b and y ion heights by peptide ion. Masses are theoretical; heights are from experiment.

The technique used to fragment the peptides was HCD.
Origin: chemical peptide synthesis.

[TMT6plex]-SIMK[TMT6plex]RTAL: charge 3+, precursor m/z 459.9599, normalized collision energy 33
{430.286, 2.0} b_2
{459.796, 3.0} b_4++
{460.288, 100.0} y_4

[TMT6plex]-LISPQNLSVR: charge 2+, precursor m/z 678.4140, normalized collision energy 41
{175.119, 88.0} y_1
{274.187, 27.0} y_2
{343.254, 100.0} b_1
{361.219, 10.0} y_3
{456.338, 52.0} b_2
{474.303, 17.0} y_4
{543.370, 89.0} b_3
{588.346, 9.0} y_5
{640.423, 2.0} b_4
{716.405, 6.0} y_6
{768.482, 28.0} b_5
{813.458, 34.0} y_7
{882.525, 31.0} b_6
{900.490, 38.0} y_8
{995.609, 7.0} b_7
{1013.574, 42.0} y_9
{1082.641, 4.0} b_8

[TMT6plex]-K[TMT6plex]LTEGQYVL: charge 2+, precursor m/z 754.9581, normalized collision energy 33
{231.170, 5.0} y_2
{465.805, 11.0} b_4++
{494.316, 6.0} b_5++
{558.345, 92.0} b_6++
{587.428, 4.0} b_1
{639.877, 100.0} b_7++
{689.411, 44.0} b_8++
{700.512, 2.0} b_2
{801.560, 1.0} b_3
{930.602, 2.0} b_4
{987.624, 2.0} b_5
{1115.682, 6.0} b_6
{1278.746, 2.0} b_7

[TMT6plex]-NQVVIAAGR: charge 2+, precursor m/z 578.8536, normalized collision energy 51
{175.119, 43.0} y_1
{232.140, 8.0} y_2
{303.178, 11.0} y_3
{344.213, 44.0} b_1
{374.215, 13.0} y_4
{472.272, 100.0} b_2
{487.299, 8.0} y_5
{571.340, 66.0} b_3
{586.367, 7.0} y_6
{670.409, 33.0} b_4
{685.436, 4.0} y_7
{783.493, 5.0} b_5
{813.494, 2.0} y_8

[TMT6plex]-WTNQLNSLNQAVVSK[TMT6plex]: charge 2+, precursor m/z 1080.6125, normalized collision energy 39
{376.276, 69.0} y_1
{416.250, 65.0} b_1
{463.308, 100.0} y_2
{517.297, 22.0} b_2
{562.376, 89.0} y_3
{631.340, 43.0} b_3
{661.445, 38.0} y_4
{732.482, 35.0} y_5
{759.399, 68.0} b_4
{860.540, 12.0} y_6
{872.483, 43.0} b_5
{974.583, 14.0} y_7
{986.526, 32.0} b_6
{1073.558, 33.0} b_7
{1087.667, 20.0} y_8
{1186.642, 12.0} b_8
{1288.742, 17.0} y_10
{1300.685, 20.0} b_9
{1428.743, 15.0} b_10
{1499.780, 16.0} b_11

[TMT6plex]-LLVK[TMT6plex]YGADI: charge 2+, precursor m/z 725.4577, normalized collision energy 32
{247.129, 1.0} y_2
{343.254, 19.0} b_1
{456.338, 15.0} b_2
{456.836, 16.0} b_4++
{538.368, 16.0} b_5++
{555.407, 9.0} b_3
{566.878, 12.0} b_6++
{602.397, 18.0} b_7++
{659.910, 100.0} b_8++
{895.509, 9.0} y_6
{912.665, 1.0} b_4
{994.577, 8.0} y_7
{1107.661, 11.0} y_8

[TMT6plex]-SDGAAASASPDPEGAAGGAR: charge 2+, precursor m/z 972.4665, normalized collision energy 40
{175.119, 8.0} y_1
{303.178, 1.0} y_3
{317.202, 4.0} b_1
{360.199, 2.0} y_4
{431.236, 3.0} y_5
{432.229, 20.0} b_2
{489.251, 8.0} b_3
{502.273, 2.0} y_6
{559.295, 18.0} y_7
{560.288, 17.0} b_4
{631.325, 16.0} b_5
{702.362, 11.0} b_6
{785.390, 100.0} y_9
{789.394, 10.0} b_7
{860.431, 6.0} b_8
{947.463, 7.0} b_9
{997.470, 2.0} y_11
{1084.502, 2.0} y_12
{1155.539, 1.0} y_13
{1159.543, 9.0} b_11
{1242.571, 2.0} y_14
{1313.608, 1.0} y_15
{1384.645, 1.0} y_16
{1512.704, 4.0} y_18
{1513.697, 2.0} b_15

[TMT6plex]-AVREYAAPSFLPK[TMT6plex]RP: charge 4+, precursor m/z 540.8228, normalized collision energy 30
{116.071, 6.3} y_1
{272.172, 4.8} y_2
{278.692, 33.3} b_3++
{301.207, 3.2} b_1
{343.213, 25.4} b_4++
{363.745, 11.1} y_4++
{390.911, 23.8} y_8+++
{400.276, 4.8} b_2
{414.590, 3.2} y_9+++
{424.745, 3.2} b_5++
{460.264, 7.9} b_6++
{493.821, 4.8} y_6++
{495.782, 20.6} b_7++
{585.863, 100.0} y_8++
{587.825, 47.6} b_9++
{620.695, 4.8} y_14+++
{621.382, 38.1} y_9++
{630.373, 14.3} b_13+++
{656.901, 33.3} y_10++
{661.359, 60.3} b_10++
{717.901, 15.9} b_11++
{726.482, 4.8} y_4
{738.432, 19.0} y_11++
{802.954, 17.5} y_12++

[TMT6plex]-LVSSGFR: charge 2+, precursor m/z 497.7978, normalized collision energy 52
{175.119, 100.0} y_1
{322.187, 5.0} y_2
{343.254, 85.0} b_1
{379.209, 9.0} y_3
{442.323, 33.0} b_2
{466.241, 7.0} y_4
{529.355, 27.0} b_3
{553.273, 11.0} y_5
{616.387, 16.0} b_4
{652.341, 9.0} y_6
{673.408, 11.0} b_5